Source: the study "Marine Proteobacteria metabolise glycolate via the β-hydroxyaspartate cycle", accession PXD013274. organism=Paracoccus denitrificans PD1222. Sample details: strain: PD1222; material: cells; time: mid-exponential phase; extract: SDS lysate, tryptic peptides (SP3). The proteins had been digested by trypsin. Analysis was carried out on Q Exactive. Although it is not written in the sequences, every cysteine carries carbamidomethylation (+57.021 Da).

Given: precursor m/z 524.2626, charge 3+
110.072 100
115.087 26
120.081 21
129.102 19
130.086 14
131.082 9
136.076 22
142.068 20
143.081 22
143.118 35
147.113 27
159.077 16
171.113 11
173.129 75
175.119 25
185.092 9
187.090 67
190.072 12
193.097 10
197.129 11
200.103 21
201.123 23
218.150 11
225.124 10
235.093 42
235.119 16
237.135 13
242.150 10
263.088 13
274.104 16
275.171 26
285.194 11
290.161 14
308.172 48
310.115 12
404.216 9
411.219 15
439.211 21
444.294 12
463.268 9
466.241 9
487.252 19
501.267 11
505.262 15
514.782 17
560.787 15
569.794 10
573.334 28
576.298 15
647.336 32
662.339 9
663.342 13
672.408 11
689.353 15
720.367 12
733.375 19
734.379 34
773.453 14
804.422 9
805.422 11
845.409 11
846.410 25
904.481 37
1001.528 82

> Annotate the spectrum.
110.072: Imm-H
129.102: y1-H2O
130.086: y1-NH3
147.113: y1
201.123: y2-NH3
218.150: y2
235.093: a2
242.150: int(AVA)
263.088: b2
275.171: y3
308.172: int(AVH)
404.216: y4
439.211: int(MAVH)
487.252: y5-H2O
501.267: y11++
505.262: y5
560.787: y12-H2O++
569.794: y12++
576.298: y6
647.336: y7
720.367: y15++
904.481: y10
1001.528: y11

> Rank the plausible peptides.
- MMAVHPSAVAATEGAK	firm
Probable second peptide in the scan: TGDTVEGVIR (2+, m/z 523.78): b2 159.077, y1 175.119, b3 274.104, y4 444.294, y5 573.334, y6 672.408, y7 773.453